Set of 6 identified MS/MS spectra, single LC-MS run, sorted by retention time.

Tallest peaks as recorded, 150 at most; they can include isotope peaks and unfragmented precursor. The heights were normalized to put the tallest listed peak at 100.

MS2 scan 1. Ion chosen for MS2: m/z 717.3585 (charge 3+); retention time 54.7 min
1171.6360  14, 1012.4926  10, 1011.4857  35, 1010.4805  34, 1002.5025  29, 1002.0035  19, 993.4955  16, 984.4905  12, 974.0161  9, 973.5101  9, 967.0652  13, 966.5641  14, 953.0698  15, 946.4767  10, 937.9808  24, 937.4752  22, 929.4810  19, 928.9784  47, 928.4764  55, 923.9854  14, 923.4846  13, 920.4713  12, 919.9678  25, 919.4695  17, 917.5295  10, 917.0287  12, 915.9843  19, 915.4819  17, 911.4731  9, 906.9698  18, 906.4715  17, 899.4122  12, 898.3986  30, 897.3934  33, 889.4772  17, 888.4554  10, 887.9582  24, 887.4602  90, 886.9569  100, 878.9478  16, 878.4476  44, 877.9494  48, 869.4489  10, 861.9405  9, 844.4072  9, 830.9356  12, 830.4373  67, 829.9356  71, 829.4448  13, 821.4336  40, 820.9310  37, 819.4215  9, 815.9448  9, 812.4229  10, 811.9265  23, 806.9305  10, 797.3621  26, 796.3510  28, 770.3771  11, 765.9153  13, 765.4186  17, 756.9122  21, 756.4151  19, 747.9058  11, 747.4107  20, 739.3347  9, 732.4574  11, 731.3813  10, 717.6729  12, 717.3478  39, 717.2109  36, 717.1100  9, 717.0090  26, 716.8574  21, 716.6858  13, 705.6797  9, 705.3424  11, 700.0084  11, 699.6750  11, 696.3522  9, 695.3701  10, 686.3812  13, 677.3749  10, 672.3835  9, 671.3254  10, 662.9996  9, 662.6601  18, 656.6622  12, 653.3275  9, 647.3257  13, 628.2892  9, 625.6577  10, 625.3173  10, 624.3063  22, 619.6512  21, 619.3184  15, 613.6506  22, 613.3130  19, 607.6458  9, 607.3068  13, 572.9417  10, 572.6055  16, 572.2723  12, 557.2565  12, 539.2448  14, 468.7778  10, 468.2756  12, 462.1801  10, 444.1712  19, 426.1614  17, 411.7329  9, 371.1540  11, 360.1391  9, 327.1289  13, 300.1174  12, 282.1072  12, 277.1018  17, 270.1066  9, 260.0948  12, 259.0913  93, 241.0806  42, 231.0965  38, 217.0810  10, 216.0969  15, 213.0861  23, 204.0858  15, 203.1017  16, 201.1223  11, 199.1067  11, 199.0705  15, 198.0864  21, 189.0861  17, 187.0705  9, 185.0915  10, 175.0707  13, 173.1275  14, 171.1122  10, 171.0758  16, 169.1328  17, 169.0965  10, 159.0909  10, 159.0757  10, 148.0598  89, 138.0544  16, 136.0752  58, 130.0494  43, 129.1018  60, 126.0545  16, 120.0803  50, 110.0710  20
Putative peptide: ESTGSIAKRLQSIGTENTEE
Confidence: 90%
Peak annotations: b17^2+ (886.9569); y2-H2O (259.0913); b17^2+ M+1 (887.4602); y1 (148.0598); b16^2+ (829.9356); b16^2+ M+1 (830.4373); b18-H2O^2+ (928.4764); b17-H2O^2+ (877.9494); b18-H2O^2+ M+1 (928.9784); b17-H2O^2+ M+1 (878.4476); y1-H2O (130.0494); b16-H2O^2+ M+1 (821.4336); internal-TE (231.0965); b16-H2O^2+ (820.9310); y19-NH3^2+ (1002.5025); b18^2+ M+1 (937.9808); b17^2+ M+2 (887.9582); internal-TE-H2O (213.0861); b18^2+ (937.4752); internal-QS-H2O (198.0864); b15-H2O^2+ M+1 (756.9122); b19^2+ (1002.0035); b15-H2O^2+ (756.4151); b18-H2O^2+ M+2 (929.4810); b5-H2O (444.1712); y2 (277.1018); b15^2+ (765.4186); a2 (189.0861); internal-TE-CO (203.1017); b19-NH3^2+ (993.4955); b17-H2O^2+ M+2 (878.9478); internal-QS (216.0969); b2-H2O (199.0705); b11 (1171.6360); internal-SI-CO (173.1275); b13^2+ (686.3812); b15^2+ M+1 (765.9153); y2-H2O M+1 (260.0948); b6-H2O (557.2565); b16^2+ M+2 (830.9356); b3-H2O (300.1174); internal-SI (201.1223); internal-IG (171.1122); b2 (217.0810); b13-H2O^2+ (677.3749); b17^2+ M+3 (888.4554); internal-TG (159.0757); b5 (462.1801); b7-H2O (628.2892); y3-H2O (360.1391)

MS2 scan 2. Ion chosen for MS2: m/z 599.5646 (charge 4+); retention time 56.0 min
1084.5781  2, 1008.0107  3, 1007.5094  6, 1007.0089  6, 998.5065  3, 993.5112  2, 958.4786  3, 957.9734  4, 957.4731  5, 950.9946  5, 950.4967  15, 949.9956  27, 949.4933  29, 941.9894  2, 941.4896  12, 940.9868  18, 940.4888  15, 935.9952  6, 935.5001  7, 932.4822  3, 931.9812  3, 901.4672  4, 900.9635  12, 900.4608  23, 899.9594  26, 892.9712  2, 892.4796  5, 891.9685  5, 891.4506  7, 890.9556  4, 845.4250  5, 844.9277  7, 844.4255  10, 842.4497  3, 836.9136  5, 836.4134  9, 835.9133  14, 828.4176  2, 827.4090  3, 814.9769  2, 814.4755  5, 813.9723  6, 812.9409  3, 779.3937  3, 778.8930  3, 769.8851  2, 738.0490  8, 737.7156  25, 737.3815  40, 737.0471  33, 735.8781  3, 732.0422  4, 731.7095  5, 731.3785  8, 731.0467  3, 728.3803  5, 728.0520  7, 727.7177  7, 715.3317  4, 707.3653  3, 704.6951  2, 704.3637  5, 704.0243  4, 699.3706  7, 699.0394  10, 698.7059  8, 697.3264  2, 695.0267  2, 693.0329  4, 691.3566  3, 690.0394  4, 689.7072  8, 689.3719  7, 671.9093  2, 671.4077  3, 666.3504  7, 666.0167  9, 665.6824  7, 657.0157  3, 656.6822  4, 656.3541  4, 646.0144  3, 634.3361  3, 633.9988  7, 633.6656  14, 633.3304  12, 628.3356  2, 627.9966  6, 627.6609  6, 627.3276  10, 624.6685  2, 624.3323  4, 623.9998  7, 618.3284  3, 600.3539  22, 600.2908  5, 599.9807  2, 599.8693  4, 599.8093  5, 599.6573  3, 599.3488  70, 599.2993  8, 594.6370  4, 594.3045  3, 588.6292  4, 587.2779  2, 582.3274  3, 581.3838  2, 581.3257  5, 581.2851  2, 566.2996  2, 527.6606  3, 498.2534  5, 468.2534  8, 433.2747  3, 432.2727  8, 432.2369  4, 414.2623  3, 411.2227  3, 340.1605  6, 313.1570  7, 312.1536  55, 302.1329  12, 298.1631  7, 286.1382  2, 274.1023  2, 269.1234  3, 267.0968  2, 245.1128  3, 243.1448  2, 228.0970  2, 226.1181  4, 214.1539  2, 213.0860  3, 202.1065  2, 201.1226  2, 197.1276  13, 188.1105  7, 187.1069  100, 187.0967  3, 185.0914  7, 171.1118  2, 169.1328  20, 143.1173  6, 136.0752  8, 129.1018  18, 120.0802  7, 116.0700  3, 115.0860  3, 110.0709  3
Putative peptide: DGTGQKQIWRIEGSNKVPVDPA
Confidence: 99%
Peak annotations: y2 (187.1069); internal-PVD (312.1536); b20^3+ M+1 (737.3815); b20^3+ (737.0471); b17^2+ (949.4933); b17^2+ M+1 (949.9956); b16^2+ (899.9594); b20^3+ M+2 (737.7156); b16^2+ M+1 (900.4608); internal-VP-CO (169.1328); b17-H2O^2+ M+1 (940.9868); b17^2+ M+2 (950.4967); b17-H2O^2+ (940.4888); b15^2+ (835.9133); b17^3+ M+1 (633.6656); internal-VP (197.1276); b17-H2O^2+ M+2 (941.4896); b16^2+ M+2 (900.9635); y3 (302.1329); b17^3+ (633.3304); b19^3+ M+1 (699.0394); b15^2+ M+1 (836.4134); b18^3+ M+1 (666.0167); b19^3+ (698.7059); b20^3+ M+3 (738.0490); b17^3+ M+2 (633.9988); internal-DP-CO (185.0914); y2 M+1 (188.1105); internal-PVD M+1 (313.1570); b18^3+ (665.6824); b18^3+ M+2 (666.3504); b19^3+ M+2 (699.3706); b16-NH3^2+ (891.4506); y5 (498.2534); b15^2+ M+2 (836.9136); b17^2+ M+3 (950.9946); b16-H2O^2+ (890.9556); b7 (715.3317); b16^2+ M+3 (901.4672); b14^2+ (778.8930); internal-VPVD (411.2227); internal-DP (213.0860); b17^3+ M+3 (634.3361); b14^2+ M+1 (779.3937); b17-H2O^2+ M+3 (941.9894); b14-H2O^2+ (769.8851); internal-NK (243.1448); b6 (587.2779); b3 (274.1023); b7-H2O (697.3264)

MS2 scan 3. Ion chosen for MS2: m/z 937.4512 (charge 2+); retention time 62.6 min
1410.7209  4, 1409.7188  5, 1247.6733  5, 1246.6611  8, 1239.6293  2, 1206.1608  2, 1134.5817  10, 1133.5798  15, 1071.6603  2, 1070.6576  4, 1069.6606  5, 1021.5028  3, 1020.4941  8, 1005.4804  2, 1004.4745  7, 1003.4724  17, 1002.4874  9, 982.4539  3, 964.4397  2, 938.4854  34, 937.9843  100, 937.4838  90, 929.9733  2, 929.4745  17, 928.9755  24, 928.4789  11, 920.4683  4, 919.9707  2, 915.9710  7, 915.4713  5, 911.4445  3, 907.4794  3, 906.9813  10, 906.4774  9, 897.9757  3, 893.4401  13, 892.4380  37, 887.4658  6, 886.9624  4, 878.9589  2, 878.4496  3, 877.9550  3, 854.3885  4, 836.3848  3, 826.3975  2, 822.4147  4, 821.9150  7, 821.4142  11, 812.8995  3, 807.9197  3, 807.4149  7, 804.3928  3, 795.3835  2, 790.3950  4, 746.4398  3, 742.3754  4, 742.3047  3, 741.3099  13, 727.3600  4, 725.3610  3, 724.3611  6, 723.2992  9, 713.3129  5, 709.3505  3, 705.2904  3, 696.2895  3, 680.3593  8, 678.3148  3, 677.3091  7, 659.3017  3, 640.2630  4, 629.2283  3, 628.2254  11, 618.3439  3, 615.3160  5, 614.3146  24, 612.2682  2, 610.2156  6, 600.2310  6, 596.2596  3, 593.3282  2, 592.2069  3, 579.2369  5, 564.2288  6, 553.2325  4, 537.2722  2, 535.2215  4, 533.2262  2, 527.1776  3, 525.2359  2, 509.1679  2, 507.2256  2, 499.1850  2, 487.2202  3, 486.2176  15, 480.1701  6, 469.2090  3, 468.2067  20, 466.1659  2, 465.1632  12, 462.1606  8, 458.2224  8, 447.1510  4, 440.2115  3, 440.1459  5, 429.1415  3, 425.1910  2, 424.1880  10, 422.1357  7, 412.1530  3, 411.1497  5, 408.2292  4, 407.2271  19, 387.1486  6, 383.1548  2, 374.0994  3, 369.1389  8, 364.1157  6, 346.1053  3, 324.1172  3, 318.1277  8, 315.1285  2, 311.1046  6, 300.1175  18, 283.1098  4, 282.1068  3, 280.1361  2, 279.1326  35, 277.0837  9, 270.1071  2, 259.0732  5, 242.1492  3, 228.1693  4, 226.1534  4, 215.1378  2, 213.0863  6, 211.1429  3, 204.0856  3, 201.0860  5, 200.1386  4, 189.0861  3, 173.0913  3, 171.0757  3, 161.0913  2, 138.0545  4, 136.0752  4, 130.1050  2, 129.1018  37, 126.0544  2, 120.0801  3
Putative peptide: TSEM[Oxidation]YLIQPDSSVKPY
Confidence: 99%
Peak annotations: y8 (892.4380); y2 (279.1326); internal-PDSSVK (614.3146); y3 (407.2271); b3-H2O (300.1175); y9-NH3 (1003.4724); y10 (1133.5798); internal-PDSSV (486.2176); y8 M+1 (893.4401); b6 (741.3099); b4 (465.1632); b5 (628.2254); internal-M[Oxidation]YL (424.1880); y10 M+1 (1134.5817); y9-H2O (1002.4874); b6-H2O (723.2992); y6 (680.3593); y9 (1020.4941); b3 (318.1277); y11 (1246.6611); internal-EM[Oxidation]Y-H2O (422.1357); y9-NH3 M+1 (1004.4745); b6-CH4SO (677.3091); internal-PDSS (387.1486); a5 (600.2310); b5-H2O (610.2156); internal-SEM[Oxidation] (364.1157); b5-CH4SO (564.2288); a6 (713.3129); y12 (1409.7188); internal-PDSSVK M+1 (615.3160); internal-EM[Oxidation]Y (440.1459); y11 M+1 (1247.6733); b7 (854.3885); y12 M+1 (1410.7209); b4-H2O (447.1510); y3 M+1 (408.2292); internal-EM[Oxidation]YL (553.2325); immonium Y (136.0752); b7-CH4SO (790.3950); internal-SEM[Oxidation]-H2O (346.1053); b2 (189.0861); y9 M+1 (1021.5028); internal-PDSSV M+1 (487.2202); b6-CH4SO M+1 (678.3148); b8 (982.4539); b5 M+1 (629.2283); internal-SEM[Oxidation]Y (527.1776); b7-H2O (836.3848); b2-H2O (171.0757); y2 M+1 (280.1361); y9-NH3 M+2 (1005.4804); y5 (593.3282); a2 (161.0913); b8-H2O (964.4397); y7 (795.3835); b4 M+1 (466.1659); internal-M[Oxidation]YLI (537.2722); a7 (826.3975); internal-M[Oxidation]YL M+1 (425.1910)

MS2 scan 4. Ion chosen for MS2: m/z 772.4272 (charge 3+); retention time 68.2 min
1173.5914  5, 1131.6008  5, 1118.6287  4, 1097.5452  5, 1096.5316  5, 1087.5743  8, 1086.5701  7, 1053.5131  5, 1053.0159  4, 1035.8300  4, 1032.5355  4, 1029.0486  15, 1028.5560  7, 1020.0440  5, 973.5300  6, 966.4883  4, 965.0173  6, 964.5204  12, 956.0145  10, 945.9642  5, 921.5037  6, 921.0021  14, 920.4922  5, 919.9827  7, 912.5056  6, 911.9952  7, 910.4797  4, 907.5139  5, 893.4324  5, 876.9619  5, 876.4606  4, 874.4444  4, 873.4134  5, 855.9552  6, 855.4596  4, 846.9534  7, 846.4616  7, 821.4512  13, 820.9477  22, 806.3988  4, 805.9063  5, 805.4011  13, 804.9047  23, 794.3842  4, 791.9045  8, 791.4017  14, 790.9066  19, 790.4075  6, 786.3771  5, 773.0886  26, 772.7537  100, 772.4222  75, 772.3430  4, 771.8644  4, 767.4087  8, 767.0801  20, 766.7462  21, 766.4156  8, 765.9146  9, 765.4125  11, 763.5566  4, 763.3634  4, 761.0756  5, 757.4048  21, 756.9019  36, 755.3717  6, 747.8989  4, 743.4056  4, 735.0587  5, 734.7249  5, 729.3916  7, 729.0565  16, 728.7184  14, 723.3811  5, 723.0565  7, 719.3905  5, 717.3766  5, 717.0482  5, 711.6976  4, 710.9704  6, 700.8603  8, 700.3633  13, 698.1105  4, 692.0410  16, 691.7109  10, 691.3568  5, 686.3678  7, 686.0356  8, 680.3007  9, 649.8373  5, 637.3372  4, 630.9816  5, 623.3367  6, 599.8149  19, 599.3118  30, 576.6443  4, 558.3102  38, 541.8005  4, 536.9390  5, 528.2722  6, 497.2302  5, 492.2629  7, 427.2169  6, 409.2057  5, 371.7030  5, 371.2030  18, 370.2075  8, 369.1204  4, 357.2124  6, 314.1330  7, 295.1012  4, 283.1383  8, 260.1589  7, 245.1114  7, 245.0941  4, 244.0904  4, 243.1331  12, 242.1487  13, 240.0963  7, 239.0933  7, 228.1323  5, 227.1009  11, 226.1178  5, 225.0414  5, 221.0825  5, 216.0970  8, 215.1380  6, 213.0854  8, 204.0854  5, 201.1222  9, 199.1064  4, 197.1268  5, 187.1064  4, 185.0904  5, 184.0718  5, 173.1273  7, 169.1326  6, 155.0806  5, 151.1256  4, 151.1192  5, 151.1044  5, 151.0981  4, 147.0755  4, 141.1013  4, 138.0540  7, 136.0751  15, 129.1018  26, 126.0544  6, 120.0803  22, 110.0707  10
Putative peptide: VVRDRDLEVDTTLKSLSQQI
Confidence: 99%
Peak annotations: precursor^3+ M+1 (772.7537); precursor^3+ (772.4222); b13^2+ (756.9019); b10^2+ (599.3118); precursor^3+ M+2 (773.0886); b14^2+ (820.9477); b13^2+ M+1 (757.4048); precursor-NH3^3+ (766.7462); precursor-NH3^3+ M+1 (767.0801); b10^2+ M+1 (599.8149); b6^2+ (371.2030); b18^2+ M+1 (1029.0486); b16^2+ (921.0021); y2-H2O (242.1487); b12^2+ (700.3633); b14^2+ M+1 (821.4512); y2-NH3 (243.1331); b17^2+ (964.5204); b17-NH3^2+ (956.0145); b12^2+ M+1 (700.8603); precursor-NH3^3+ M+2 (767.4087); y3-H2O (370.2075); b18^2+ (1028.5560); y2 (260.1589); b16-H2O^2+ (911.9952); b8^2+ (492.2629); b17^2+ M+1 (965.0173); b15-NH3^2+ (855.9552); b16^2+ M+1 (921.5037); b6-H2O (723.3811); b18-NH3^2+ (1020.0440); b12-H2O^2+ (691.3568); b6^2+ M+1 (371.7030); b11^2+ (649.8373); b8-NH3 (966.4883); b13-H2O^2+ (747.8989); b15-H2O^2+ (855.4596); b9^2+ (541.8005); y10 (1118.6287)

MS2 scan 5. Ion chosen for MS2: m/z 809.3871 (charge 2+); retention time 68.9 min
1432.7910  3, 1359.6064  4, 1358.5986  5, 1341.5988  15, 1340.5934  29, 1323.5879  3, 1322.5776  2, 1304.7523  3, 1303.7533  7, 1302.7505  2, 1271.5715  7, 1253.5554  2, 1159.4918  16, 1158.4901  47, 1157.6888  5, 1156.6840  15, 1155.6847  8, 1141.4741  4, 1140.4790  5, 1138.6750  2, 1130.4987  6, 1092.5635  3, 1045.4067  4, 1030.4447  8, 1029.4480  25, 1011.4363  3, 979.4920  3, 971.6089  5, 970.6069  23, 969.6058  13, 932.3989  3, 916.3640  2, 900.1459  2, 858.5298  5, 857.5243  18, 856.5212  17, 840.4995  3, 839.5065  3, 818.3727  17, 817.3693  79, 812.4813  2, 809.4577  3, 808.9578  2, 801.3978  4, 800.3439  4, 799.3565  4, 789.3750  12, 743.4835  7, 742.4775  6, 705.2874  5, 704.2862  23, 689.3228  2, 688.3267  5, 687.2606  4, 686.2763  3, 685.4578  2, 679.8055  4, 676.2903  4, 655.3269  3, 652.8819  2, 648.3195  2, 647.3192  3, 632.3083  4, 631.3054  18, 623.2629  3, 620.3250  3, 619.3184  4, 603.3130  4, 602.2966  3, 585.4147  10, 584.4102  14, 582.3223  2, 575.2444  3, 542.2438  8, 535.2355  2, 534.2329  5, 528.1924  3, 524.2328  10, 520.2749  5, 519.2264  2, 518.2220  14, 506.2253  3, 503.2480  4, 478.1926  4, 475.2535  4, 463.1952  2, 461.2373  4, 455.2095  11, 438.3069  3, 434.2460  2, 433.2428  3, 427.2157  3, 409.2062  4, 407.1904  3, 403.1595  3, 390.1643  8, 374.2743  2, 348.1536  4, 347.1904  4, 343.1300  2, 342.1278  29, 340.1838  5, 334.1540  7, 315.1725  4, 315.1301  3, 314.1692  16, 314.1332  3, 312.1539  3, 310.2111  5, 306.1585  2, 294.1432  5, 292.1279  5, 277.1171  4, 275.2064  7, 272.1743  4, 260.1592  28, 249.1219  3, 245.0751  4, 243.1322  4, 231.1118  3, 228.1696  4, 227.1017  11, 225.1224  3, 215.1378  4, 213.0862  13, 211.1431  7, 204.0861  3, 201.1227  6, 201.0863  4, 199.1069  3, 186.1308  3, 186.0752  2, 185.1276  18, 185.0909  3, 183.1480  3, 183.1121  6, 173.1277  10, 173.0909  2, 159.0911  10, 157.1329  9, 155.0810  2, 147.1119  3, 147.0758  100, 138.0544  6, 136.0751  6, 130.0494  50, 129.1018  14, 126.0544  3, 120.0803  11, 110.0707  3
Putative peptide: LPEYQGEPDEISIQ
Confidence: 98%
Peak annotations: y1 (147.0758); b7 (817.3693); y1-NH3 (130.0494); b10 (1158.4901); internal-EPD (342.1278); b12-H2O (1340.5934); y2 (260.1592); b9 (1029.4480); internal-PEYQGE (704.2862); b5 (631.3054); b7 M+1 (818.3727); b10 M+1 (1159.4918); b12-H2O M+1 (1341.5988); internal-PEYQ (518.2220); internal-PD (213.0862); a7 (789.3750); internal-PE (227.1017); internal-PDEI (455.2095); internal-IS-CO (173.1277); b9 M+1 (1030.4447); internal-PDEIS (542.2438); internal-PEY (390.1643); b11 (1271.5715); b2 (211.1431); internal-IS-H2O (183.1121); immonium Y (136.0751); internal-IS (201.1227); a10 (1130.4987); b3 (340.1838); b6 (688.3267); internal-YQ (292.1279); b12 (1358.5986); internal-PEYQGE M+1 (705.2874); b10-H2O (1140.4790); y3 (347.1904); b7-NH3 (800.3439); a4 (475.2535); b10-H2O M+1 (1141.4741); b4 (503.2480); b12 M+1 (1359.6064); internal-EYQG (478.1926); b5 M+1 (632.3083); internal-DE (245.0751); a5 (603.3130); b7-H2O (799.3565); y7 (801.3978); y2-NH3 (243.1322); internal-PEYQG (575.2444); internal-PE-CO (199.1069); internal-QGE (315.1301); internal-PDEISI (655.3269); a2 (183.1480); internal-PD-CO (185.0909); b9-H2O (1011.4363); internal-EPD M+1 (343.1300); internal-PEYQ M+1 (519.2264); b11-H2O (1253.5554)

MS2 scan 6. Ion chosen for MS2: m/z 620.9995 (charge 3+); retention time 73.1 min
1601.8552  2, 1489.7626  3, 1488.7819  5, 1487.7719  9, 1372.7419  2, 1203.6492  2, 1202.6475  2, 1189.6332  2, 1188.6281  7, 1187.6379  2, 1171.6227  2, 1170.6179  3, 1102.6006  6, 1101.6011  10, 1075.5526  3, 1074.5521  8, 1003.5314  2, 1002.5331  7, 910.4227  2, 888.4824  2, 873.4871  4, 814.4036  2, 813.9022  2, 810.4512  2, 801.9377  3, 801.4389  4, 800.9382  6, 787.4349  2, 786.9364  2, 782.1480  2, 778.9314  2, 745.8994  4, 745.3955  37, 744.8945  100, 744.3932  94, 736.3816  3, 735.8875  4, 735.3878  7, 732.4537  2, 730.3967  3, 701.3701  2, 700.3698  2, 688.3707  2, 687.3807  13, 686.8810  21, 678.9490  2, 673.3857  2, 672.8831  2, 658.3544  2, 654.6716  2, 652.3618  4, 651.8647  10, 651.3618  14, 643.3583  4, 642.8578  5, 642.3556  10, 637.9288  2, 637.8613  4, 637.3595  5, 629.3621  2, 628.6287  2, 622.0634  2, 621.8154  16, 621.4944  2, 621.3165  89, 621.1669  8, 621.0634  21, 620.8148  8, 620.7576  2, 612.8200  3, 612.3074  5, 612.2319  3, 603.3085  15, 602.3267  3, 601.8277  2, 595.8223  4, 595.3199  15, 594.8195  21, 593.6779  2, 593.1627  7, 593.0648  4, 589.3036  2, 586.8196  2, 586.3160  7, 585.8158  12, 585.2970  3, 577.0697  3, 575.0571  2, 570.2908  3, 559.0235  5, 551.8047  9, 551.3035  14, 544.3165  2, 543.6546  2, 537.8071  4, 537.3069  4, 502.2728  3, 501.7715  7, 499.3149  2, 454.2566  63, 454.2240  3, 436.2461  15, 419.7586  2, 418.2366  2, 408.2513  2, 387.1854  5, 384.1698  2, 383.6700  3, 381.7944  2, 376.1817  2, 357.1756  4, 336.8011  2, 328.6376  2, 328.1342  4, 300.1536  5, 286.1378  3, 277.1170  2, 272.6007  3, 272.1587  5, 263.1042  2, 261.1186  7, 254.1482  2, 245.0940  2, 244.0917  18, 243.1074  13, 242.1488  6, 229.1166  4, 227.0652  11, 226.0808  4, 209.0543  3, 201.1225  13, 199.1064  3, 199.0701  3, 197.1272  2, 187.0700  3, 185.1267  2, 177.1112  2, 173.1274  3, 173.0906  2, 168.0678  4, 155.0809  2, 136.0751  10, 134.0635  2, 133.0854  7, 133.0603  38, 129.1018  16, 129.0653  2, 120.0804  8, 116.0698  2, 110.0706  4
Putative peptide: DGLKGRVFEVSLADLQN
Confidence: 99%
Peak annotations: b14^2+ M+1 (744.8945); b14^2+ (744.3932); y1 (133.0603); b14^2+ M+2 (745.3955); b13^2+ (686.8810); b11^2+ (594.8195); y2-NH3 (244.0917); b11^2+ M+1 (595.3199); b12^2+ (651.3618); b10^2+ (551.3035); internal-SL (201.1225); y2-H2O (243.1074); b13^2+ M+1 (687.3807); b11-H2O^2+ (585.8158); b10 (1101.6011); b12^2+ M+1 (651.8647); b12-H2O^2+ (642.3556); b10^2+ M+1 (551.8047); b14 (1487.7719); immonium F (120.0804); b11-H2O^2+ M+1 (586.3160); b14-H2O^2+ (735.3878); b11 (1188.6281); b9 (1002.5331); b9^2+ (501.7715); y2 (261.1186); internal-LQ (242.1488); b10 M+1 (1102.6006); b15^2+ (800.9382); b12-H2O^2+ M+1 (642.8578); internal-LAD (300.1536); b14 M+1 (1488.7819); internal-SLA (272.1587); internal-SLAD (387.1854); b14-H2O^2+ M+1 (735.8875); b15^2+ M+1 (801.4389); b8 (873.4871); b12-H2O^2+ M+2 (643.3583); internal-EV (229.1166); b11^2+ M+2 (595.8223); y3-NH3 (357.1756); b14^2+ M+3 (745.8994); b12^2+ M+2 (652.3618); b4-NH3^2+ (199.1064); b5-NH3 (454.2240); b11-H2O (1170.6179); b15^2+ M+2 (801.9377); b9^2+ M+1 (502.2728); internal-SL-CO (173.1274); internal-AD (187.0700); b3 (286.1378); b11 M+1 (1189.6332); b11-H2O^2+ M+2 (586.8196); y2-NH3 M+1 (245.0940); b11-H2O M+1 (1171.6227); internal-SLA-H2O (254.1482); b9 M+1 (1003.5314); b13 (1372.7419); internal-LA (185.1267); y1 M+1 (134.0635); internal-FE (277.1170)

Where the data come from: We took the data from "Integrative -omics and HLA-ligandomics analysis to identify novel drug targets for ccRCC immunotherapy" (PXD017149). Organism of origin: Homo sapiens. Experimental condition: material: tumor tissue; clinical group: clear cell renal cell carcinoma; extract: HLA class II peptides (Tü39 and L243 immunoprecipitation). The samples were not digested with a protease. Which instrument and fragmentation? LTQ Orbitrap and HCD.